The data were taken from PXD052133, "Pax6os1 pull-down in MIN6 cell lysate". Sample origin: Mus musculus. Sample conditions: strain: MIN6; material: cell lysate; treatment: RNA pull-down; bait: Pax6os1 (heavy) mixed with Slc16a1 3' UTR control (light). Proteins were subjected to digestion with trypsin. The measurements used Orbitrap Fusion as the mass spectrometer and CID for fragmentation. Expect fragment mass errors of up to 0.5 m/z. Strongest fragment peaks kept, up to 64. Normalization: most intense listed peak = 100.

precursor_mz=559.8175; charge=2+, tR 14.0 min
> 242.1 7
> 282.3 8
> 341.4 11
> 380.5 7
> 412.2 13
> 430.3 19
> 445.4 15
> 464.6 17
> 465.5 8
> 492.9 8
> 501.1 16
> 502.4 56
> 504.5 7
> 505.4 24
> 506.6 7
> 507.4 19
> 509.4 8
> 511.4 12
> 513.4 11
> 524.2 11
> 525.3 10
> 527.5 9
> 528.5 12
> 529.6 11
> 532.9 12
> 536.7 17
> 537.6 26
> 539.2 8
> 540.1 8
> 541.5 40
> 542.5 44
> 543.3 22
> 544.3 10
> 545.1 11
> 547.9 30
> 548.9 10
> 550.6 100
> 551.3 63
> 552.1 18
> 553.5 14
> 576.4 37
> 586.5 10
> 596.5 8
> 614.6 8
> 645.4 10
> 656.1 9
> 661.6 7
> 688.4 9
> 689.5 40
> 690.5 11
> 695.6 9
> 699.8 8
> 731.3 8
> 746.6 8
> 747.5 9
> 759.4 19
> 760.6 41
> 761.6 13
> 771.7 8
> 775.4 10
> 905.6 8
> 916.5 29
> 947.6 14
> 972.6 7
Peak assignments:
y(2) 282.3
y(4) 505.4
y(5) 576.4
y(6) 689.5
y(7) 760.6
y(10) 2+ 502.4
b(5) 430.3
b(3)-H2O 242.1
b(5)-H2O 412.2
b(7)-H2O 596.5
b(10)-H2O 916.5
prec-H2O 2+ 550.6
y(4) 13C 506.6
y(6) 13C 690.5
y(7) 13C 761.6
Possible peptides:
1. DGSVAIASK[Label:13C(6)15N(2)]PR[Label:13C(6)15N(4)] | very high
Mods: a heavy SILAC label on K9 and a heavy SILAC label on R11; Molecular formula: C34[13C]12H81N9[15N]6O16; Theoretical neutral mass: 1117.6210 Da; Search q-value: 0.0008; Species: Mus musculus; Measured neutral mass: 1117.620 Da; Stretches of unproven order: G2-V4, S8-K9, P10-R11